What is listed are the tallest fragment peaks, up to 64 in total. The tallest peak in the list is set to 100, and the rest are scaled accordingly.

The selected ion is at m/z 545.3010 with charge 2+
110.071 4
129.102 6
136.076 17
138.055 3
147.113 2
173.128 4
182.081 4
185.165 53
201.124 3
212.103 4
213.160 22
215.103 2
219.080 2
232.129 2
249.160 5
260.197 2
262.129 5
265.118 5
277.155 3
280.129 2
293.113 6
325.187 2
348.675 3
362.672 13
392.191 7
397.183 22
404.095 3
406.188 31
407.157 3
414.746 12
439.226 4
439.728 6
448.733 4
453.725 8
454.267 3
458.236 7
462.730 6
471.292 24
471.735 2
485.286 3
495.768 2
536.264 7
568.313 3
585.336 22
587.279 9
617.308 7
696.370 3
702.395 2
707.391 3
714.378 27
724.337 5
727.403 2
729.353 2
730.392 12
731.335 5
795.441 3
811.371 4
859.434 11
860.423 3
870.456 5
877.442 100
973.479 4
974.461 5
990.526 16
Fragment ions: y1-H2O at 129.102, immonium Y at 136.076, y1 at 147.113, a2 at 185.165, internal NP at 212.103, b2 at 213.160, internal LY-CO at 249.160, y2 at 260.197, internal YE-CO at 265.118, internal LY at 277.155, internal YE at 293.113, internal PNL at 325.187, internal YEN at 407.157, y7++ at 439.226, y4-NH3 at 454.267, y4 at 471.292, y8++ at 495.768, y5-NH3 at 568.313, y5 at 585.336, y6-H2O at 696.370, y6 at 714.378, y7-H2O at 859.434, y7-NH3 at 860.423, y7 at 877.442, y8 at 990.526
Possible peptides:
1) VLYENPNLK	very high
PTMs: none; Theoretical neutral mass: 1088.5866 Da; Precursor error: +0.8 ppm; Backbone bonds with an ion: 7 of 8; Taxon: Homo sapiens; Residues the ladder does not order: P6-N7

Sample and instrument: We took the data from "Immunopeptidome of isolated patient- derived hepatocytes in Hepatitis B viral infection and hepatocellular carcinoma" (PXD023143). Biological source: Homo sapiens. Experimental condition: extract: HLA-I bound peptides (immunoprecipitation). No digest: the peptides were measured without adding a protease. Fragmentation by HCD; spectra measured on Orbitrap Fusion Lumos.